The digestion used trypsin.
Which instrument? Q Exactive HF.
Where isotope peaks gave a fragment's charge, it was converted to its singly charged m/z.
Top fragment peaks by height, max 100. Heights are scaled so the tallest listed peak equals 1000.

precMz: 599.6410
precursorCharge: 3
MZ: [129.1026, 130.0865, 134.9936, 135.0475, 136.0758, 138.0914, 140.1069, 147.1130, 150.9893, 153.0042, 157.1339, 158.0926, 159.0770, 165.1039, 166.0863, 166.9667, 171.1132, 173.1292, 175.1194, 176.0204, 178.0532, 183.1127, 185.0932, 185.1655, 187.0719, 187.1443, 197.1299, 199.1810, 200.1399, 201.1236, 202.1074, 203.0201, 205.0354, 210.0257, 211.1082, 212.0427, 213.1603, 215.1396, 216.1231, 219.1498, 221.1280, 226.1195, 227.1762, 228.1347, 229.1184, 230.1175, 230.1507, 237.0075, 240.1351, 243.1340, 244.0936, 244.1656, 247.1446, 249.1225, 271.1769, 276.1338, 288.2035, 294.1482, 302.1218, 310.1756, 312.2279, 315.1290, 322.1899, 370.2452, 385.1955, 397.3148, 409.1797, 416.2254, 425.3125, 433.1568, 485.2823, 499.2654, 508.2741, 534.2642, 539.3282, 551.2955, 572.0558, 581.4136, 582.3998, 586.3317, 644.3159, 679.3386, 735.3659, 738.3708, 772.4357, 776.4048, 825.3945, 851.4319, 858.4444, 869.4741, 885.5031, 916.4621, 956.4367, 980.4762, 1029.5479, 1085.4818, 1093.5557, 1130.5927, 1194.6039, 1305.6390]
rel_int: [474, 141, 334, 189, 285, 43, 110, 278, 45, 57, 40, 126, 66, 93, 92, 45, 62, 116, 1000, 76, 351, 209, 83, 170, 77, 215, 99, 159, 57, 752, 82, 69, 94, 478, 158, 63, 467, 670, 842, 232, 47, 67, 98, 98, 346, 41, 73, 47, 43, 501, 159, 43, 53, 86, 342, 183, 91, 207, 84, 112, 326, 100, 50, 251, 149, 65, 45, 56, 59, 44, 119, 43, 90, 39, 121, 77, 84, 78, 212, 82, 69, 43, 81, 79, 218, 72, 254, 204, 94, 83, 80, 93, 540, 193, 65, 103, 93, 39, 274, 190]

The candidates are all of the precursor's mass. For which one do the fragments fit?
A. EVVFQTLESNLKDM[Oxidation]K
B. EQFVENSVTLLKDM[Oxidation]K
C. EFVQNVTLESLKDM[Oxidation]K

Candidate A: EVVFQTLESNLKDM[Oxidation]K. Matched fragment ions of the b and y series: 9 for A, 3 for B and 3 for C.

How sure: 99%
Peak assignments:
| m/z | ion |
|---|---|
| 147.1130 | y1 |
| 294.1482 | y2 |
| 409.1797 | y3 |
| 851.4319 | y7 |
| 980.4762 | y8 |
| 1093.5557 | y9 |
| 1194.6039 | y10 |
| 735.3659 | y12++ |
| 229.1184 | b2 |
| 129.1026 | y1-H2O |
| 130.0865 | y1-NH3 |
| 230.1507 | y2-CH4SO |
| 1305.6390 | y11-NH3 |
| 211.1082 | b2-H2O |
| 310.1756 | b3-H2O |
| 201.1236 | a2 |